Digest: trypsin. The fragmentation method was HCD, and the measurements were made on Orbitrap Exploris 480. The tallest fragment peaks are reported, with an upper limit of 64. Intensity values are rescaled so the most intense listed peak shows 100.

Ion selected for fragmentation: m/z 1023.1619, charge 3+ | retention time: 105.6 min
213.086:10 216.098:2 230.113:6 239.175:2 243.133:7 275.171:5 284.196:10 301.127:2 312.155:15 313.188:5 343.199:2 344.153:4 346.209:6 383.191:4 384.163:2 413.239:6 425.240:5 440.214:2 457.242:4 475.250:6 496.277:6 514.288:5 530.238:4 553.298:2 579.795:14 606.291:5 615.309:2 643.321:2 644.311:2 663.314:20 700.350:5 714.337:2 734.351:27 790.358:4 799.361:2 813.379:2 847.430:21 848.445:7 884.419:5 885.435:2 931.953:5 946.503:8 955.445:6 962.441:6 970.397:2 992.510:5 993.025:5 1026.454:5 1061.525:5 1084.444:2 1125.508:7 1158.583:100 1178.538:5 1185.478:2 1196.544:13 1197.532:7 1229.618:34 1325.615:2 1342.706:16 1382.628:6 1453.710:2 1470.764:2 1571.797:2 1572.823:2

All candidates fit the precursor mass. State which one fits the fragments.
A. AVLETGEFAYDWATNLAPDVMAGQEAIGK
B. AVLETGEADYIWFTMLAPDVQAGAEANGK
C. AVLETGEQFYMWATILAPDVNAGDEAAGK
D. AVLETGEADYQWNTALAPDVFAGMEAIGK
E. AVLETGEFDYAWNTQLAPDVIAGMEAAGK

E (AVLETGEFDYAWNTQLAPDVIAGMEAAGK).

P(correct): 99%
Assigned peaks: y3 at 275.171, y4 at 346.209, y5 at 475.250, y6 at 606.291, y7 at 663.314, y8 at 734.351, y10 at 946.503, y11 at 1061.525, y12 at 1158.583, y12++ at 579.795, y13 at 1229.618, y13++ at 615.309, y14 at 1342.706, y15 at 1470.764, y16 at 1571.797, b3 at 284.196, b4 at 413.239, b5 at 514.288, b7 at 700.350, b8 at 847.430, b9 at 962.441, b10 at 1125.508, b11 at 1196.544, b12 at 1382.628, y5-H2O at 457.242, b5-H2O at 496.277, b6-H2O at 553.298, b11-H2O at 1178.538, internal PD at 213.086, internal NT at 216.098, internal TQ at 230.113, internal LE at 243.133, internal WN at 301.127, internal PDV at 312.155, internal QLA at 313.188, internal TQL at 343.199, internal APDV at 383.191, internal PDVI at 425.240, internal WNTQ at 530.238